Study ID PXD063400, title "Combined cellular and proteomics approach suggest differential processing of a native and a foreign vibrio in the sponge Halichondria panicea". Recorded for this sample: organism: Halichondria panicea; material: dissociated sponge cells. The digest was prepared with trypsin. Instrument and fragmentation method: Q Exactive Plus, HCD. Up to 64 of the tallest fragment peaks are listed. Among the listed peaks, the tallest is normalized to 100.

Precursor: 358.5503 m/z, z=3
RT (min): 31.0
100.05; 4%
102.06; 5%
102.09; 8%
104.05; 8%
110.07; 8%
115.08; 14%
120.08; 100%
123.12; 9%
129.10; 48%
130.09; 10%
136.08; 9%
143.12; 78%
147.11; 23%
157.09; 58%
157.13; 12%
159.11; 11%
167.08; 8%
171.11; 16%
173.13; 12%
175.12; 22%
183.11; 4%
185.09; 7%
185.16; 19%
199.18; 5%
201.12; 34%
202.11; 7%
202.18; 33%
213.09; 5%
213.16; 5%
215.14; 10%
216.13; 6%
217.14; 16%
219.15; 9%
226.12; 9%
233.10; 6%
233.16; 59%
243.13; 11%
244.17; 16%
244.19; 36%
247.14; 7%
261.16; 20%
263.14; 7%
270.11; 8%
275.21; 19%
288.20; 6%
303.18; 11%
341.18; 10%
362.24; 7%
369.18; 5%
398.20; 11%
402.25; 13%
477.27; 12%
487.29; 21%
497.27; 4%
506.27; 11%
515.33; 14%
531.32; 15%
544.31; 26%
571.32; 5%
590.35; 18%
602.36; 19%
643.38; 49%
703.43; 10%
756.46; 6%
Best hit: KSDKIANVAK
Estimated confidence: favoured
Labelled peaks:
* 129.10 = y1-H2O
* 130.09 = y1-NH3
* 147.11 = y1
* 159.11 = y3²⁺
* 201.12 = y2-NH3
* 216.13 = b2
* 643.38 = b6